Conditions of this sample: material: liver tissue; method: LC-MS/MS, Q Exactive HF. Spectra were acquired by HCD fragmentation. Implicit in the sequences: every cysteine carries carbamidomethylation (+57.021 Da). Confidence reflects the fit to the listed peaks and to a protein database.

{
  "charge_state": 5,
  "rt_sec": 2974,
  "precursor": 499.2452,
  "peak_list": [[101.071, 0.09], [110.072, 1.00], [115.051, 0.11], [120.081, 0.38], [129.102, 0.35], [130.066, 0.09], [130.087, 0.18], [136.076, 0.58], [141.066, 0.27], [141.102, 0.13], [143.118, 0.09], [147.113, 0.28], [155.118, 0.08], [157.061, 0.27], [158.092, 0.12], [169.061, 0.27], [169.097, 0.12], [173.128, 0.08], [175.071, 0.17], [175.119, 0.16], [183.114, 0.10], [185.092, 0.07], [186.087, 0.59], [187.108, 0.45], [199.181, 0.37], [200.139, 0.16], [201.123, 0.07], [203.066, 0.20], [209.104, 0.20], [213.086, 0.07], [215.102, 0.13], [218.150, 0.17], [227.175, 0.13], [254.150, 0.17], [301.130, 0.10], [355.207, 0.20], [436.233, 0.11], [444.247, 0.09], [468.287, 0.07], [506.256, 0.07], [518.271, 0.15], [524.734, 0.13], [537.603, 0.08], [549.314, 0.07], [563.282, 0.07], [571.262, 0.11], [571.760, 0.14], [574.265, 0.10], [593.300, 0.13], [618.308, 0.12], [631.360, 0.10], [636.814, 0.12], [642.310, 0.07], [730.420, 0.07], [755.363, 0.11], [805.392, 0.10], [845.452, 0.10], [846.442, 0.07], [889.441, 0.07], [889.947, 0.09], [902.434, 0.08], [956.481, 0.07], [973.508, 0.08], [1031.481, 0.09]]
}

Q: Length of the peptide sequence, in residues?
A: Length: 22 residues.

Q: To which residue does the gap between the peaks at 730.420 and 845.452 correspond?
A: The match is aspartate (D): gap 115.032, residue mass 115.027.

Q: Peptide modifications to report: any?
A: No modification to report.

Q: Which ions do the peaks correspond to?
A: 147.113 is y1 +K | 218.150 is y2 +A | 355.207 is y3 +H | 518.271 is y4 +Y | 631.360 is y5 +L | 730.420 is y6 +V | 845.452 is y7 +D | 973.508 is y8 +Q | 805.392 is y13++ | 889.441 is y15++ +PA | 593.300 is y15+++ | 186.087 is b2 +AN | 129.102 is y1-H2O | 130.087 is y1-NH3 | 200.139 is y2-H2O | 201.123 is y2-NH3 | 956.481 is y8-NH3 | 169.061 is b2-NH3 | 158.092 is a2 | 141.102 is int(PA-CO) | 169.097 is int(PA) | 175.071 is int(SD-CO) | 185.092 is int(DP-CO) | 187.108 is int(DV-CO) | 203.066 is int(SD) | 209.104 is int(AH) | 213.086 is int(DP) | 215.102 is int(DV) | 301.130 is int(HY) | 642.310 is int(PAHAQH) | 101.071 is imm. Q | 110.072 is imm. H | 136.076 is imm. Y | 889.947 is y15++ 13C

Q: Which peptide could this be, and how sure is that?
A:
#1 ANISDVDPAHAQHYQDVLYHAK [0.99]